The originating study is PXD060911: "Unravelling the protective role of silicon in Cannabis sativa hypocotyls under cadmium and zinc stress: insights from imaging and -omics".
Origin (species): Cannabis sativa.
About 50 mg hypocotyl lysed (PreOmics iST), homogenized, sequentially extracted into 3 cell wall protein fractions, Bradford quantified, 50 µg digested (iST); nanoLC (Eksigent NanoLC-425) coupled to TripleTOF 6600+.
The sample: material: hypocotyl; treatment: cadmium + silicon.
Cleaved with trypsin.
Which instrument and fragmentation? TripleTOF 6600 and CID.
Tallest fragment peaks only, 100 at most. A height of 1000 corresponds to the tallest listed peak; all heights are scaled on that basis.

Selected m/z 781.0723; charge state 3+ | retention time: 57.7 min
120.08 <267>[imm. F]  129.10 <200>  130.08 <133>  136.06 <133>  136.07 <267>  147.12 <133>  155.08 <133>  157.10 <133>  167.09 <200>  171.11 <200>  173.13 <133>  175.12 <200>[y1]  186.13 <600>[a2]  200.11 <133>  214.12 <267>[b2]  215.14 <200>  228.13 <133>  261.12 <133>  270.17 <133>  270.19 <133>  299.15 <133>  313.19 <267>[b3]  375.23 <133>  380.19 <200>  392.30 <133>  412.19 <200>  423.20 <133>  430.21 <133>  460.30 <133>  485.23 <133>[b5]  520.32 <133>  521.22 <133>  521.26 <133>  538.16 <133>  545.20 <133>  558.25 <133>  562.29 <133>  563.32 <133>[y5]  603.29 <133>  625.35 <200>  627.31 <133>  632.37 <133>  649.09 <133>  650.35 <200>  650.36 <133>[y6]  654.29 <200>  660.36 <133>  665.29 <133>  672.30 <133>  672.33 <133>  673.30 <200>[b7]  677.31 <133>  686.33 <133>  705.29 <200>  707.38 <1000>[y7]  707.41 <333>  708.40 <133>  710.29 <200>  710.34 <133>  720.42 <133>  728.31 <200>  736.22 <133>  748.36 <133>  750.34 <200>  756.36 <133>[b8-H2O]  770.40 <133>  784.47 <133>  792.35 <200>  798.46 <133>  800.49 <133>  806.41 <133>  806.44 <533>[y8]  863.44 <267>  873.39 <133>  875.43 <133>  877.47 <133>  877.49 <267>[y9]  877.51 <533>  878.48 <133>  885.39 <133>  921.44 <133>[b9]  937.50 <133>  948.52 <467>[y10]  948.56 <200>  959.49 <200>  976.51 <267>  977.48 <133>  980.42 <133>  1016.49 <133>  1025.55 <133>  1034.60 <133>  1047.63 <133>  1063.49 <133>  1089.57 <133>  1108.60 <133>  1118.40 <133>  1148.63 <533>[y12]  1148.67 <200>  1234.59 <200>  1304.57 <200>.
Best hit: NVVDGSTTFNSATVAAVGSGFLAR, probability 0.90
PTMs: none
Chemical formula: C101H161N29O35
Precursor mass error: +10.3 ppm
Intensity explained: 28%
Bonds covered: 13 of 23
Residues whose order the peaks leave open: N1-V2, D4-G5, S6-T7, T8-F9, N10-A12, T13-V14, G20-A23